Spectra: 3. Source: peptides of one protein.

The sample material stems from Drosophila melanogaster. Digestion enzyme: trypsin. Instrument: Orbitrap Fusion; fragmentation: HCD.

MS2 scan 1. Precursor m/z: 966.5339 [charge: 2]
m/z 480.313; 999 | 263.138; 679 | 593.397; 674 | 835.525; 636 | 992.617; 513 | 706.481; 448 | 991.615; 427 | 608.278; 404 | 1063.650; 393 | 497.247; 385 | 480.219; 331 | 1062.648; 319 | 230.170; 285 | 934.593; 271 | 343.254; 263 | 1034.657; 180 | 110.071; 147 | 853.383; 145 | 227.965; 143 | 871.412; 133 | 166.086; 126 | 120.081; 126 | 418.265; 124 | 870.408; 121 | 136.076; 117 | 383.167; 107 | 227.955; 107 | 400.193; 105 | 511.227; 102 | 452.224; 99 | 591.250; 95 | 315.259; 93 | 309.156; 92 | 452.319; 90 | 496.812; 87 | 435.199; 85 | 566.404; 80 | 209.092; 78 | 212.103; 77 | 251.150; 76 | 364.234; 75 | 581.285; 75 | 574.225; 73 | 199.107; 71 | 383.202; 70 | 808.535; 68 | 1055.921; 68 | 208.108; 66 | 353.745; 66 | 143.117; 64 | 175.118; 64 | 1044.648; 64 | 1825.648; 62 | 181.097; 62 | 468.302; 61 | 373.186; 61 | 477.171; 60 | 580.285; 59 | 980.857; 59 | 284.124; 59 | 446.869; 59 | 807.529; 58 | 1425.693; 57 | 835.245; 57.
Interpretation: (+229.16)-LHIIEVGAPPNGNQPF - 99%
Peaks accounted for: y1 (166.086) | y2 (263.138) | y8 (870.408) | b1 (343.254) | b2 (480.313) | b3 (593.397) | b4 (706.481) | b5 (835.525) | b6 (934.593) | b7 (991.615) | b8 (1062.648) | y3-H2O (373.186) | y8-NH3 (853.383) | b8-H2O (1044.648) | a1 (315.259) | a2 (452.319) | a5 (807.529) | a8 (1034.657) | internal PN (212.103) | internal HI (251.150) | internal PPN (309.156) | internal HII (364.234) | internal PNGN (383.167) | internal PPNGN (480.219) | internal PNGNQ (511.227) | internal PPNGNQ (608.278) | H immonium (110.071) | F immonium (120.081) | cleaved tag (230.170) | y8 iso1 (871.412) | b7 iso1 (992.617) | b8 iso1 (1063.650)

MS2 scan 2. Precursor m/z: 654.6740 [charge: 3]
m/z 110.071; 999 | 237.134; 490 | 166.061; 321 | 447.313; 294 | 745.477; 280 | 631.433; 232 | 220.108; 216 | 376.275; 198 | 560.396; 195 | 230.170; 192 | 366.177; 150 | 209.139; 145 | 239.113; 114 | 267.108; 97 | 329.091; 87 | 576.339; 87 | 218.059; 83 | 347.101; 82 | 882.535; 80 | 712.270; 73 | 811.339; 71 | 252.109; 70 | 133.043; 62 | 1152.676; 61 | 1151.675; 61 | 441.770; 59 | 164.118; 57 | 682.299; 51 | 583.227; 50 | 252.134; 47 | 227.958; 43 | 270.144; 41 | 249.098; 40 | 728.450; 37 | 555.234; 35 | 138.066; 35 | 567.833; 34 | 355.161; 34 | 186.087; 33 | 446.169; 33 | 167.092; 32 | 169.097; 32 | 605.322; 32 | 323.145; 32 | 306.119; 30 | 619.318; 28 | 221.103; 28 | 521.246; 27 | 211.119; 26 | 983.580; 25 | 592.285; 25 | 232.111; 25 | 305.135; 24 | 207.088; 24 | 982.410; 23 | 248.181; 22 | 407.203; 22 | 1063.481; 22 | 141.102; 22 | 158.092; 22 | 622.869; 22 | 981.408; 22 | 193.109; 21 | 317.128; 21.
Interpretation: VHEGC(+57.02)VEPATHNALAK(+229.16) - 99%
Peaks accounted for: y1 (376.275) | y2 (447.313) | y3 (560.396) | y4 (631.433) | y5 (745.477) | y6 (882.535) | y6^2 (441.770) | y7 (983.580) | y9 (1151.675) | y9^2 (576.339) | b2 (237.134) | b3 (366.177) | b5 (583.227) | b6 (682.299) | b7 (811.339) | y5-NH3 (728.450) | a2 (209.139) | a5 (555.234) | internal PA-CO (141.102) | internal NA-CO (158.092) | internal PA (169.097) | internal NA (186.087) | internal TH-CO (211.119) | internal GC(+57.02) (218.059) | internal TH-H2O (221.103) | internal TH (239.113) | internal HE-H2O (249.098) | internal HN (252.109) | internal PAT-H2O (252.134) | internal HE (267.108) | internal PAT (270.144) | internal GC(+57.02)V (317.128) | internal HNA (323.145) | internal EGC(+57.02)-H2O (329.091) | internal EGC(+57.02) (347.101) | internal PATH (407.203) | internal EGC(+57.02)V (446.169) | internal PATHN (521.246) | internal PATHNA (592.285) | H immonium (110.071) | C(cam) immonium (133.043) | cleaved tag (230.170) | y9 iso1 (1152.676)

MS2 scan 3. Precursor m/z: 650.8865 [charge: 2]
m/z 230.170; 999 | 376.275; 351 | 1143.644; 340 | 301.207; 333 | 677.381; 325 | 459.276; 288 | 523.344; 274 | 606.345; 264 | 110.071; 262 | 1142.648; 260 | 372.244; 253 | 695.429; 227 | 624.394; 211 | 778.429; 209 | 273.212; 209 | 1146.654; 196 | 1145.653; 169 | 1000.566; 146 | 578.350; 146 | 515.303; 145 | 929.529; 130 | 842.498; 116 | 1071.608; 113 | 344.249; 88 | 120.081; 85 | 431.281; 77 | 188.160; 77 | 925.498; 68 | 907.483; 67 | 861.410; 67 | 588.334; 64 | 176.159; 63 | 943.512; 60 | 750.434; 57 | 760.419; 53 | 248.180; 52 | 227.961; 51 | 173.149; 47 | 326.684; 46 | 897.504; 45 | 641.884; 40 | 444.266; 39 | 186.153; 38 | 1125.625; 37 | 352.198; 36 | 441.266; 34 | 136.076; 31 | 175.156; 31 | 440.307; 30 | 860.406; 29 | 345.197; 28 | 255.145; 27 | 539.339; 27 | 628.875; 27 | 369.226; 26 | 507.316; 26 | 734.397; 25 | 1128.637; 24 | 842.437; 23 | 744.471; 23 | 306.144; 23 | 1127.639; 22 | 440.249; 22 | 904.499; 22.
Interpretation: (+229.16)-AASFATFK(+229.16) - 99%
Peaks accounted for: y1 (376.275) | y2 (523.344) | y3 (624.394) | y4 (695.429) | y5 (842.498) | y6 (929.529) | y7 (1000.566) | b1 (301.207) | b2 (372.244) | b3 (459.276) | b4 (606.345) | b5 (677.381) | b6 (778.429) | b7 (925.498) | b3-H2O (441.266) | b4-H2O (588.334) | b6-H2O (760.419) | b7-H2O (907.483) | a1 (273.212) | a2 (344.249) | a3 (431.281) | a4 (578.350) | a6 (750.434) | a7 (897.504) | parent-H2O^2 (641.884) | internal ASF (306.144) | F immonium (120.081) | cleaved tag (230.170)

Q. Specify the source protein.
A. Clathrin heavy chain (Chc, P29742).